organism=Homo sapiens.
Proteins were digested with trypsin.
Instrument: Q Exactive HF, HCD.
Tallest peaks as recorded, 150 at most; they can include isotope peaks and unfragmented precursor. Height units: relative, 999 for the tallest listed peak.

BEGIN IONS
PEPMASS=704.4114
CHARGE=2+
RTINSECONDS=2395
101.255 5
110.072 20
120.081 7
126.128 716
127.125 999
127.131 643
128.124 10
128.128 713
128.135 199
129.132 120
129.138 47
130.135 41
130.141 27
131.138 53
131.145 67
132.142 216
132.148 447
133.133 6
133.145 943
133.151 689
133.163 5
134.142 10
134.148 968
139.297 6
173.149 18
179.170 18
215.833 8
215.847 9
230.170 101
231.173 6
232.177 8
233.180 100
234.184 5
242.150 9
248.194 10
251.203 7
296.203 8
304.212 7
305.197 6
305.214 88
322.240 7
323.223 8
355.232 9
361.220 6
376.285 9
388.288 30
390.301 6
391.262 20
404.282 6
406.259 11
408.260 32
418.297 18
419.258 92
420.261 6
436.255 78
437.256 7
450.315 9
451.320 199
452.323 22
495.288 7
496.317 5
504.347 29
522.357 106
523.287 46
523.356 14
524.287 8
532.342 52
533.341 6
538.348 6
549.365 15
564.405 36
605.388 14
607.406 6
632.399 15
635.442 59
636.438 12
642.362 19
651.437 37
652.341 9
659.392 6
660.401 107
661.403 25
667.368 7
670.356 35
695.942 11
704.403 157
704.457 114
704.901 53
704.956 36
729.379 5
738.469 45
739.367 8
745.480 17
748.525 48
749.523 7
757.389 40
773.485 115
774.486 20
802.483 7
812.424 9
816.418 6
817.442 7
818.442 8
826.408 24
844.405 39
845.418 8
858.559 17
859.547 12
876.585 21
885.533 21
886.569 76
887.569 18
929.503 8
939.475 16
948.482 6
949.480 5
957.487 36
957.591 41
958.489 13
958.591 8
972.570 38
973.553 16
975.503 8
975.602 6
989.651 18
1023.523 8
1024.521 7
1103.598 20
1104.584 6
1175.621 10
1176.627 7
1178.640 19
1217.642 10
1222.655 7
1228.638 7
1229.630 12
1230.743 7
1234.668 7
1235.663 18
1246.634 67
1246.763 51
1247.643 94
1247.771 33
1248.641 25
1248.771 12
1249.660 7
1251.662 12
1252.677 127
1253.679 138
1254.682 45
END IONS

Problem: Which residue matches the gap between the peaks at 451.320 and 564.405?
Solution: gap=113.085; residue=leucine or isoleucine (L/I); residue mass=113.084

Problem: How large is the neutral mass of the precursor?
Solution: Applying (m/z − 1.00728) × 2 yields 1406.808 Da.

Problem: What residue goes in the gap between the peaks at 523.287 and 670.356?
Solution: That is a gap of 147.069, so it matches phenylalanine (F) (residue mass 147.068).

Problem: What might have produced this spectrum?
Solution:
* [+304.2071]-MSFSSLK[+304.2071] (99%)

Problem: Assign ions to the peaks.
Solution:
Imm-F	120.08
reporter	126.13
reporter	127.13
reporter	127.13
reporter	128.12
reporter	128.13
reporter	128.14
reporter	129.13
reporter	129.14
reporter	130.14
reporter	130.14
reporter	131.14
reporter	131.15
reporter	132.14
reporter	132.15
reporter	133.15
reporter	133.15
reporter	134.14
reporter	134.15
cleaved tag	305.21
y4-17^2+	361.22
a1	408.26
b1	436.26
b1 M+1	437.26
y1	451.32
y1 M+1	452.32
a2	495.29
b2	523.29
b2 M+1	524.29
y2	564.41
a3	642.36
y3	651.44
b3-18	652.34
b3	670.36
y4	738.47
b4	757.39
b5-18	826.41
y5	885.53
y6	972.57

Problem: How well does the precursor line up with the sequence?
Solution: Referenced to the computed m/z of 704.4117, the error is -0.4 ppm.